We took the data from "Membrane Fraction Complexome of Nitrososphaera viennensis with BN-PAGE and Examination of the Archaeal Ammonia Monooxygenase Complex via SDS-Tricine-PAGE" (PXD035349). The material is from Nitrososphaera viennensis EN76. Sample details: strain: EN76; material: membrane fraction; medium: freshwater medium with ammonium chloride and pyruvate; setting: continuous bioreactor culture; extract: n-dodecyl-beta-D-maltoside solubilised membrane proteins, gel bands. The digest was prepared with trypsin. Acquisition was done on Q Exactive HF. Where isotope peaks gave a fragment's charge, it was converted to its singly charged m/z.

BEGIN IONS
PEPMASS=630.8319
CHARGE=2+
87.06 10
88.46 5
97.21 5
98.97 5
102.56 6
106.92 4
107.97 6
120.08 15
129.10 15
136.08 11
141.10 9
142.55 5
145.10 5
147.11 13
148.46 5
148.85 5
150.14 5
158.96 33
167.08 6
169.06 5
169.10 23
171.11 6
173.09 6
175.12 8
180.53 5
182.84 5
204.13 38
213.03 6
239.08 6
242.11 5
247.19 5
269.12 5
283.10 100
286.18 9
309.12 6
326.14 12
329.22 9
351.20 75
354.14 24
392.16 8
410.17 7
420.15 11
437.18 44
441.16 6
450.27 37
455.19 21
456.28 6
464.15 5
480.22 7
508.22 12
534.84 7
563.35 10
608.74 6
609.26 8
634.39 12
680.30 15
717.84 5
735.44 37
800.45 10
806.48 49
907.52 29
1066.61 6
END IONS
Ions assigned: y1 at 147.11; y2 at 204.13; y3 at 351.20; y4 at 450.27; y5 at 563.35; y6 at 634.39; y7 at 735.44; y8 at 806.48; y9 at 907.52; b2 at 169.06; b3 at 283.10; b4 at 354.14; b5 at 455.19; y1-H2O at 129.10; b5-H2O at 437.18; b6-H2O at 508.22; b7-H2O at 609.26; b8-H2O at 680.30; a4 at 326.14; int. AT-CO at 145.10; int. AT at 173.09; int. TAI at 286.18; imm. N at 87.06; imm. F at 120.08
Putative IDs:
1. [Gln->pyro-Glu]-QGNATATAIVFGK | high, 99%
Modifications: cyclisation to pyroglutamate on the N-terminus; Chemical formula: C56H89N15O18; Calculated monoisotopic mass: 1259.6510 Da; Intensity explained: 68%; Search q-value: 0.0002; From protein: DUF2070-domain containing protein (NVIE_001540, A0A060HFG8); Protein positions: 335-347; Protein's organism: Nitrososphaera viennensis; Neutral mass: 1259.649 Da; Order not fixed by the main ion series: Q1-G2